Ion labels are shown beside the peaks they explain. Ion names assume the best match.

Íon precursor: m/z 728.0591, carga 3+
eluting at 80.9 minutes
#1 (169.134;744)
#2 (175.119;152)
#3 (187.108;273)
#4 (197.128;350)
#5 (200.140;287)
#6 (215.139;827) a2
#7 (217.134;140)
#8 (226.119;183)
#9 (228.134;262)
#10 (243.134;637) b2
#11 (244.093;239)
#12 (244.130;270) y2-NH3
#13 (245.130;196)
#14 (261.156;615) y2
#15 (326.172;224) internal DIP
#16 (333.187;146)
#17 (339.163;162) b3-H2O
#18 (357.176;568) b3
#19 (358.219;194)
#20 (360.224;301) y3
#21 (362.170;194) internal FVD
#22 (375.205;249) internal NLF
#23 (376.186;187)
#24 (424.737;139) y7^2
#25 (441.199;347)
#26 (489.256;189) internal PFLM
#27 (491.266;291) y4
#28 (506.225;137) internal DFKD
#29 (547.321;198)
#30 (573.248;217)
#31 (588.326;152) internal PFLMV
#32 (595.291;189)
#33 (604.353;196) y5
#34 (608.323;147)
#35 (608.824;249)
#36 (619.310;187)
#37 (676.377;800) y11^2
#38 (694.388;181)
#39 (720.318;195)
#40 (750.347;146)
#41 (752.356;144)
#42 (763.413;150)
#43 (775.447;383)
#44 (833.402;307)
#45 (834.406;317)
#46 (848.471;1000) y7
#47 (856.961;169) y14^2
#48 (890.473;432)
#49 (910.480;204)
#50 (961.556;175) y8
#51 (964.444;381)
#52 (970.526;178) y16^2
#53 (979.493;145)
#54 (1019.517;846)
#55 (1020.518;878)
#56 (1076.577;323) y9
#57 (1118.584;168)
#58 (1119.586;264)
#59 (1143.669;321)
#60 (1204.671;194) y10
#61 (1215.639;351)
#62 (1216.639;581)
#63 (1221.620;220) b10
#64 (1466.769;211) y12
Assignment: IENLFVDFKDIPFLMVNK, secure, 99%
Mods: none
Formula: C104H160N22O27S
Theoretical neutral mass: 2181.1544 Da
Explained intensity: 43%
Bond coverage: 13 of 17
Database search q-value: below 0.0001
Observed mass: 2181.155 Da
Order taken from the database: I1-E2, F5-V6, P12-F13, N17-K18

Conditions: This one is from Maribacter sp. MAR_2009_72. The study asks how particle-associated Maribacter strains degrade laminarin without a canonical polysaccharide utilization locus. Maribacter sp. MAR_2009_72 was grown on limiting casamino acids alone or with added laminarin, glucose or galactose, in triplicate cultures, and whole-cell proteomes were compared. The sample: strain: MAR_2009_72 (DSM 29384); material: cells; medium: HaHa_100V with 0.3 g/L casamino acids; treatment: galactose; dose: 2 g/L; time: harvest at OD600 0.25. Digest: trypsin. Which instrument and fragmentation? Q Exactive HF and HCD.